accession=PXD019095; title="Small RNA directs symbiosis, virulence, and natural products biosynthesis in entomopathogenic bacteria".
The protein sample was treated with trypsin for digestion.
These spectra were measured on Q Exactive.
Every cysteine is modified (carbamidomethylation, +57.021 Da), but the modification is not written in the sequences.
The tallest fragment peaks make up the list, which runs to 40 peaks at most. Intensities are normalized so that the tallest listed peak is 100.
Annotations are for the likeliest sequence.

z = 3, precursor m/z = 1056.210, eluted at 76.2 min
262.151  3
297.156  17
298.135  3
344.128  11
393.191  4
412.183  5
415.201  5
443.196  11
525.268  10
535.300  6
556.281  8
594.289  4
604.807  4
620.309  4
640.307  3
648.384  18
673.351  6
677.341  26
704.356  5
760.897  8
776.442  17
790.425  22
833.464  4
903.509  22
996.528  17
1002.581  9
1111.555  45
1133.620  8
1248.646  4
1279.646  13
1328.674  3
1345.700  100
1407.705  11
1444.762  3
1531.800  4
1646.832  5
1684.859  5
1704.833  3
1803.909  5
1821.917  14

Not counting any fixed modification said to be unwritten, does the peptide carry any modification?
Nope.

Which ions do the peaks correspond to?
ion	m/z
y2+	262.151
internal PAQ	297.156
internal PDM	344.128
y3+	393.191
internal DPAQ	412.183
internal VPDM	443.196
internal PAQLD	525.268
b5+	535.300
b10++	556.281
b11++	604.807
b6+	648.384
y12++	673.351
y6+	677.341
b13++	704.356
b14++	760.897
b7+	776.442
y7+	790.425
b8+	833.464
y8+	903.509
b9+	996.528
y9+	1002.581
b10+	1111.555
y10+	1133.620
y11+	1248.646
b12+	1279.646
y12-NH3+	1328.674
y12+	1345.700
b13+	1407.705
y13+	1444.762
y14+	1531.800
y15+	1646.832
b16-H2O+	1704.833
b17-H2O+	1803.909
b17+	1821.917

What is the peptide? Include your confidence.
HGINLIQGYDPAQLDSVPDMVIIGNIMSR (0.99)

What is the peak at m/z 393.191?
That peak, m/z 393.191, is y3+: the last 3 residues (MSR), charge 1+.

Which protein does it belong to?
UDP-N-acetylmuramate--L-alanyl-gamma-D-glutamyl-meso-2,6-diaminoheptandioate ligase (mpl, A0A6L9JSV4), residues 45 to 73.